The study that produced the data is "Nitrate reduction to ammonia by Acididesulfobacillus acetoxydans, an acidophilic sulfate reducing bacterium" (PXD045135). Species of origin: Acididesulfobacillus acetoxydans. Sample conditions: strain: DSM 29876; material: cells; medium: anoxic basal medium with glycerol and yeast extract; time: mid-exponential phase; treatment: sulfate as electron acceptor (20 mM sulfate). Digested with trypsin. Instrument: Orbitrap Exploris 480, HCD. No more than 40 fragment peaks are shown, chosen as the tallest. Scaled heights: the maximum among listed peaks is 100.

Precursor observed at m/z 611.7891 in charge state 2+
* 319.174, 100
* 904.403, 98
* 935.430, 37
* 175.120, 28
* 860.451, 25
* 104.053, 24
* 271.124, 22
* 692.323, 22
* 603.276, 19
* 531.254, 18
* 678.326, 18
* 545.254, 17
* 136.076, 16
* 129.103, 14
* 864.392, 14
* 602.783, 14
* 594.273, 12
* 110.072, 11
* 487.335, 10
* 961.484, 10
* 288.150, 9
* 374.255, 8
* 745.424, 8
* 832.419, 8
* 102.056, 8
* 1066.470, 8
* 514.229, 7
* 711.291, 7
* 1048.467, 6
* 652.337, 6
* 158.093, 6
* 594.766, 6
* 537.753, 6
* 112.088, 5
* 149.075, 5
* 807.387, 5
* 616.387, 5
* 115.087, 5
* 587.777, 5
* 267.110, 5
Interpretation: MRAGEFPDGSR 0.99
Mods: none | Molecular formula: C50H79N17O17S | Calculated mass: 1221.5561 Da | From protein: Glutamine--tRNA ligase (glnS, A0A8S0VX68) | Position in protein: 170-180 | Protein's organism: Acididesulfobacillus acetoxydans
Peak annotations:
- 175.120: y1 +R
- 319.174: y3 +GS
- 531.254: y5 +PD
- 678.326: y6 +F
- 864.392: y8 +GE
- 935.430: y9 +A
- 288.150: b2 +MR
- 545.254: b5 +AGE
- 692.323: b6 +F
- 904.403: b8 +PD
- 1048.467: b10 +GS
- 158.093: y1-17
- 514.229: y5-17
- 537.753: y10-17^2+
- 271.124: b2-17
- 602.783: precursor-18^2+
- 603.276: precursor-17^2+
- 102.056: E immonium
- 104.053: M immonium
- 112.088: R-17 immonium
Likely interfering peptide: MQHEANYTDEELAKR, 3+, precursor 612.29. Ions: y3 374.255, y4 487.335, b6 711.291, y6 745.424, y7 860.451